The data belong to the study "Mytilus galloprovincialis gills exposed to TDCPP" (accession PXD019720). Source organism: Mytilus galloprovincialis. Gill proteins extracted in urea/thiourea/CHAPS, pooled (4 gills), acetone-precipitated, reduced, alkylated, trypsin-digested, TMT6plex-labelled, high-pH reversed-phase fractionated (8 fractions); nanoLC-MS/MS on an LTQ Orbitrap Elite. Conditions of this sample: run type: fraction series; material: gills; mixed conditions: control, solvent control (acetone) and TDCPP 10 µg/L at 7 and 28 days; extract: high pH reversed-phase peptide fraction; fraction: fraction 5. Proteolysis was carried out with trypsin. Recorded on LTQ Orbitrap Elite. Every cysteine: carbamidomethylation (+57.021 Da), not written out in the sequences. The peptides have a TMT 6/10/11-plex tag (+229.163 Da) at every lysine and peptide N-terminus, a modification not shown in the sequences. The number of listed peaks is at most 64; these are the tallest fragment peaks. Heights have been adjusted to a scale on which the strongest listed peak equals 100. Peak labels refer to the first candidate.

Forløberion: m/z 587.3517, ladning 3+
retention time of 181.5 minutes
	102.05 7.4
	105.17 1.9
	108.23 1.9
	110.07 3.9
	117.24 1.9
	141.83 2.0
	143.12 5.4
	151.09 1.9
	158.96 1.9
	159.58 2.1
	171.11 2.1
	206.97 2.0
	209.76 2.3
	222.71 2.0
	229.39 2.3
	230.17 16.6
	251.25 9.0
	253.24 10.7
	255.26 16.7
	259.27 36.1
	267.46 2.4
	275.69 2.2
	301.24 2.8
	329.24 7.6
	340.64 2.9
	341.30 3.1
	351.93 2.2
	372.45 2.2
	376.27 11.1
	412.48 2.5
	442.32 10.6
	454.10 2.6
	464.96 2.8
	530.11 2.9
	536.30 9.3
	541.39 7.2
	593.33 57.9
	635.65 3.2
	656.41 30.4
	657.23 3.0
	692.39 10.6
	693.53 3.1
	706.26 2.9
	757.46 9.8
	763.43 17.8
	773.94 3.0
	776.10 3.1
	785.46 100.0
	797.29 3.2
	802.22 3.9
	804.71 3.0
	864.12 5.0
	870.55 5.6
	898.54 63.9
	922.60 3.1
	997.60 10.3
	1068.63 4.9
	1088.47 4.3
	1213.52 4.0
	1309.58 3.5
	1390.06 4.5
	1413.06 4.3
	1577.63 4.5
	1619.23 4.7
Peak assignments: 102.05 (imm E); 143.12 (internal-VA-CO); 171.11 (internal-VA); 230.17 (whole tag); 301.24 (a1); 329.24 (b1); 376.27 (y1); 442.32 (b2); 536.30 (y2); 541.39 (b3); 593.33 (y3); 656.41 (b4); 692.39 (y4); 757.46 (a5); 763.43 (y5); 785.46 (b5); 870.55 (a6); 898.54 (b6); 997.60 (b7)
Potential peptides:
1) VLVDELVAVGCK: 99%
Modifications: only the fixed ones; Precursor error: +0.8 ppm; Intensity explained: 66%; Backbone bonds with an ion: 11 of 11; Order not fixed by the main ion series: none